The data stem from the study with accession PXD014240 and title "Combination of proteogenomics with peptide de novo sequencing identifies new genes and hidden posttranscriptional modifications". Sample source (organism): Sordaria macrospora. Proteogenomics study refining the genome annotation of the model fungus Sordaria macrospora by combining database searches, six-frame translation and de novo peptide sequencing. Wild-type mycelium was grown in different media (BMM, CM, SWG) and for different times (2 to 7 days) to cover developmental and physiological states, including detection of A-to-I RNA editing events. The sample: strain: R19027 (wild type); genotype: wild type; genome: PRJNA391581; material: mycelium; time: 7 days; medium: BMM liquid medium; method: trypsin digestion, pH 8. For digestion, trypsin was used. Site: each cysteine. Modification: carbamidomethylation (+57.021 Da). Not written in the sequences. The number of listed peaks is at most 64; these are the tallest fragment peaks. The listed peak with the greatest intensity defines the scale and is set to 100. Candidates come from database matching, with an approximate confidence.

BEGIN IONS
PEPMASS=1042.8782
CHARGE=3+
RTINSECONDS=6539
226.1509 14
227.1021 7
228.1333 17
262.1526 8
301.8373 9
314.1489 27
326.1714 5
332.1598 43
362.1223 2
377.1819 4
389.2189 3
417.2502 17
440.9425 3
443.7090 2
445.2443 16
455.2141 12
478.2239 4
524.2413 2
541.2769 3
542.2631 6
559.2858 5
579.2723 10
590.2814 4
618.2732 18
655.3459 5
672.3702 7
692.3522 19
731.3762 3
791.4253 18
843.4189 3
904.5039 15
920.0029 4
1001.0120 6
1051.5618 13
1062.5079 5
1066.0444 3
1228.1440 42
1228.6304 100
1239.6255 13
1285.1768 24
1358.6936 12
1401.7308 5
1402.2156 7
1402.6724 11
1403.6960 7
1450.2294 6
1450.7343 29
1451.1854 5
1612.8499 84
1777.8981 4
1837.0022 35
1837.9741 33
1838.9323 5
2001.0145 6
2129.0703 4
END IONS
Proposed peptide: LNPSFLPEVEYPKPLYGMFLVITSESR
Estimated probability: 99%
Not ruled out: none found
Modified residues: none
Calculated monoisotopic mass: 3125.6147 Da
Cleavages seen: 15 of 26
Protein match: NAD-specific glutamate dehydrogenase (SMACR_01896, A0A8S8ZTD9)
Residues the ladder does not order: L1-N2, S4-F5, P7-E10, P12-K13, P14-Y16, G17-M18, S24-E25, S26-R27
Assigned peaks:
m/z 227.10: internal-PE
m/z 228.13: b2
m/z 262.15: y2
m/z 314.15: internal-PSF-18
m/z 326.17: internal-PEV
m/z 332.16: internal-PSF
m/z 389.22: internal-YPK
m/z 445.24: internal-PSFL
m/z 455.21: internal-PEVE
m/z 478.22: y4
m/z 541.28: b5-18
m/z 542.26: b5-17
m/z 559.29: b5
m/z 579.27: y5
m/z 618.27: internal-PEVEY
m/z 655.35: b6-17
m/z 672.37: b6
m/z 692.35: y6
m/z 791.43: y7
m/z 904.50: y8
m/z 1001.01: y17^2
m/z 1051.56: y9
m/z 1228.14: y21^2
m/z 1239.63: y11
m/z 1401.73: y24^2
m/z 1450.23: y25^2
m/z 1612.85: y14
m/z 1837.97: y16
m/z 2001.01: y17